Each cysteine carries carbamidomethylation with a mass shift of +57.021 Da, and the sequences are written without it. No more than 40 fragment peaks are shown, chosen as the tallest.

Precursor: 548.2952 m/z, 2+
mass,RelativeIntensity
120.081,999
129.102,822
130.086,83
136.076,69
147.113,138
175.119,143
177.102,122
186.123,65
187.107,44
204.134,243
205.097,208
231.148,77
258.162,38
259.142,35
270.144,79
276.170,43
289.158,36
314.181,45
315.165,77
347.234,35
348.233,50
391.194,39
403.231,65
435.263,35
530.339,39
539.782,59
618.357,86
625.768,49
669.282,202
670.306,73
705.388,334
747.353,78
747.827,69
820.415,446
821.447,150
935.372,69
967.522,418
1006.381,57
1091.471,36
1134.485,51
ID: KFDSGSSVLR, highly likely
Molecular formula: C47H78N14O16 | Explained intensity: 38% | Cleavages seen: 4 of 9
Fragment matches:
ion	m/z
imm(F)	120.081
y8+	820.415
y7+	705.388
y1+	175.119
y6+	618.357
p-NH3++	539.782
b2+	276.170
b3+	391.194
b2-H2O+	258.162
b2-NH3+	259.142

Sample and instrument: The protease used was trypsin. MS instrument: Q Exactive | fragmentation: HCD.